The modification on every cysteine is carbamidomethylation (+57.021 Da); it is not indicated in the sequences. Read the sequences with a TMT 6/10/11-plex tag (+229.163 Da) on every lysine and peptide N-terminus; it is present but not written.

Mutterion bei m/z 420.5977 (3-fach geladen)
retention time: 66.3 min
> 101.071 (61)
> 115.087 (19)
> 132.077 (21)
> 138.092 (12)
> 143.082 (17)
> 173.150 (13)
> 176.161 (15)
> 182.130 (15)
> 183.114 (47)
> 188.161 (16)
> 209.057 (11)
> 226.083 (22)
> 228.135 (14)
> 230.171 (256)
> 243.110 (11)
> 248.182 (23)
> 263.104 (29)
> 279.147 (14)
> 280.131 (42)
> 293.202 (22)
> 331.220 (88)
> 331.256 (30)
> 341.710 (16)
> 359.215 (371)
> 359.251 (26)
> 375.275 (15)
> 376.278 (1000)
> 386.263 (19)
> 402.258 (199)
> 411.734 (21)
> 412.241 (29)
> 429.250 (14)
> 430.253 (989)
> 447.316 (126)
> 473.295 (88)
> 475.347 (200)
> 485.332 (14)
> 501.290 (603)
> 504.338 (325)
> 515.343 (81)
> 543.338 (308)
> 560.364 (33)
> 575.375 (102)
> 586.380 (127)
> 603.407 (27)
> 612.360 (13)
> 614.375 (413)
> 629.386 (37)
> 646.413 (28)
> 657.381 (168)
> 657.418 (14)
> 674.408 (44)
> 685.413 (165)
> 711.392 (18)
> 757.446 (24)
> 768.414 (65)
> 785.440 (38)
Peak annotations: {"376.278": "y1", "447.316": "y2", "504.338": "y3", "575.375": "y4", "646.413": "y5", "359.215": "b1", "430.253": "b2", "501.290": "b3", "614.375": "b4", "685.413": "b5", "359.251": "y1-NH3", "629.386": "y5-NH3", "412.241": "b2-H2O", "331.220": "a1", "402.258": "a2", "473.295": "a3", "586.380": "a4", "657.418": "a5", "115.087": "int(AA-CO)", "143.082": "int(AA)", "230.171": "intact tag"}
Top hit: EAALAAGAK [95%]
PTMs: only the fixed ones | Theoretical neutral mass: 1258.7651 Da | Precursor error: +4.9 ppm | Bond coverage: 8 of 8 | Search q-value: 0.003 | Protein match: Cell shape-determining protein MreB (mreB, B8FVF4) | Residues: 118-126 | Residues the ladder does not order: none

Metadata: Origin (species): Desulfitobacterium hafniense DCB-2. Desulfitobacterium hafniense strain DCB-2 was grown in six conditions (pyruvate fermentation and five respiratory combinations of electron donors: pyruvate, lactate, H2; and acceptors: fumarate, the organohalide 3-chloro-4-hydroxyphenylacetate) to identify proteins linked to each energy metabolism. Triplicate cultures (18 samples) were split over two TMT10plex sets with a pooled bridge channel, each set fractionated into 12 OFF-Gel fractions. Recorded for this sample: strain: DCB-2; material: cells; extract: OFF-Gel peptide fraction; fraction: 06. The proteins underwent trypsin digestion. Fragmentation: HCD; instrument: Orbitrap Fusion Lumos.